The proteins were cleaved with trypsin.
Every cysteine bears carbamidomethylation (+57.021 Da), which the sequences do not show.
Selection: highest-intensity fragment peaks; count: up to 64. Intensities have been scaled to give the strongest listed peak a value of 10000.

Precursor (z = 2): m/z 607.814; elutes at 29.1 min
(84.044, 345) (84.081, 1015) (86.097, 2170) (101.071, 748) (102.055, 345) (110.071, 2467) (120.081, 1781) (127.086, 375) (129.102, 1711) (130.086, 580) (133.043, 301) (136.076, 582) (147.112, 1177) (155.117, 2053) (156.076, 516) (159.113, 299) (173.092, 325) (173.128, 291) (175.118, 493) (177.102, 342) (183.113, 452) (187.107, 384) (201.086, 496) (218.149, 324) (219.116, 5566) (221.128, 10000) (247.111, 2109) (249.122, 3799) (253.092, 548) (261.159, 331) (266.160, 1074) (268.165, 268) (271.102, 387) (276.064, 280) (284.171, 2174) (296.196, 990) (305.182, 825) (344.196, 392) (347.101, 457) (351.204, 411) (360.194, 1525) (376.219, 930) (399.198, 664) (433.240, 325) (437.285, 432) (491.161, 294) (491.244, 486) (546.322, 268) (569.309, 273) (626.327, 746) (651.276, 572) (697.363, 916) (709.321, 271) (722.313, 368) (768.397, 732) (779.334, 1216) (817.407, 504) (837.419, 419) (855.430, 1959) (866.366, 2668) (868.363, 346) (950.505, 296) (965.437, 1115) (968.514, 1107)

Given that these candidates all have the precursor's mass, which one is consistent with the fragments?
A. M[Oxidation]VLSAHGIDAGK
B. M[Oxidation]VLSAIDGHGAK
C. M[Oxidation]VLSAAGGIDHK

Choice C (M[Oxidation]VLSAAGGIDHK).

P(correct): 99%
Peak annotations: {"147.112": "y1", "284.171": "y2", "399.198": "y3", "626.327": "y6", "697.363": "y7", "768.397": "y8", "855.430": "y9", "968.514": "y10", "247.111": "b2", "360.194": "b3", "129.102": "y1-H2O", "130.086": "y1-NH3", "266.160": "y2-H2O", "837.419": "y9-H2O", "950.505": "y10-H2O", "183.113": "b2-CH4SO", "296.196": "b3-CH4SO", "219.116": "a2", "84.081": "immonium K-NH3", "86.097": "immonium L/I", "110.071": "immonium H"}
Likely interfering peptide: TFVSGACDASAK (2+, m/z 607.28): y2 218.149, b2 249.122, y3 305.182, y4 376.219, y5 491.244, y6 651.276, y7 722.313, y8 779.334, y9 866.366, y10 965.437